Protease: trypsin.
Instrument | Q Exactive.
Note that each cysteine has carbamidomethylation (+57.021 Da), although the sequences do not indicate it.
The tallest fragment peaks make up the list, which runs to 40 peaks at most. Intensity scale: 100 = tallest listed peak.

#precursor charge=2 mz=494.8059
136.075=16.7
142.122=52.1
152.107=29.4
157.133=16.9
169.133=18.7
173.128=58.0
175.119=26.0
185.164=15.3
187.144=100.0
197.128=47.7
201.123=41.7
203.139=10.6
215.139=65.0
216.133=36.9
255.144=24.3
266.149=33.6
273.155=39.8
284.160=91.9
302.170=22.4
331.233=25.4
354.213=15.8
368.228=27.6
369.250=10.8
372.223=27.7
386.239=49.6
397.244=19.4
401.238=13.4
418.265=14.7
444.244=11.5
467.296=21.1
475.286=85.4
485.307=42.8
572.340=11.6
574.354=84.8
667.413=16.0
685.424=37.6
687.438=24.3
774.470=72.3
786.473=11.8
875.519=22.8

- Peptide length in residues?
  It contains 10 residues.

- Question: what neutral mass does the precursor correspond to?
  Applying (m/z − 1.00728) × 2 yields 987.597 Da.

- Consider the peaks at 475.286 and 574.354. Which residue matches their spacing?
  That is a gap of 99.068, so it matches valine (V) (residue mass 99.068).

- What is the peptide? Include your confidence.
  LTSLVGSKLA [high]

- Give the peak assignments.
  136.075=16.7 [none]
142.122=52.1 [none]
152.107=29.4 [none]
157.133=16.9 [none]
169.133=18.7 [none]
173.128=58.0 [int. SL-CO]
175.119=26.0 [none]
185.164=15.3 [none]
187.144=100.0 [a2]
197.128=47.7 [b2-H2O]
201.123=41.7 [int. SL]
203.139=10.6 [y2]
215.139=65.0 [b2]
216.133=36.9 [int. SK]
255.144=24.3 [int. GSK-H2O]
266.149=33.6 [none]
273.155=39.8 [int. GSK]
284.160=91.9 [b3-H2O]
302.170=22.4 [b3]
331.233=25.4 [y3]
354.213=15.8 [none]
368.228=27.6 [none]
369.250=10.8 [none]
372.223=27.7 [int. VGSK]
386.239=49.6 [int. GSKL]
397.244=19.4 [b4-H2O]
401.238=13.4 [y4-NH3]
418.265=14.7 [y4]
444.244=11.5 [none]
467.296=21.1 [none]
475.286=85.4 [y5]
485.307=42.8 [none]
572.340=11.6 [none]
574.354=84.8 [y6]
667.413=16.0 [none]
685.424=37.6 [none]
687.438=24.3 [y7]
774.470=72.3 [y8]
786.473=11.8 [b8]
875.519=22.8 [y9]